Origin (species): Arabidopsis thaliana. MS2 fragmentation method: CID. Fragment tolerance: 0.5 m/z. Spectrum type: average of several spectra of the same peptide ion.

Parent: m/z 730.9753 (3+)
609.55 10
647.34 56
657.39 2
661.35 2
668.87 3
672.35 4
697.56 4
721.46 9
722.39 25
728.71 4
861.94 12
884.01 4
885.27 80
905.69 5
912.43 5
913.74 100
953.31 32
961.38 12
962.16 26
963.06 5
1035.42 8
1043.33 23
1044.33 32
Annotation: 861.94 b15-H2O++; 962.16 y18-H3PO4++
Match: K(ac)KDEPAEES(ph)DGDLGFGLFD
Confidence in the match: outside chance
Other contenders: (ac)-KKDEPAEES(ph)DGDLGFGLFD (outside chance); KK(ac)DEPAEES(ph)DGDLGFGLFD (outside chance)
The fragments leave the site open.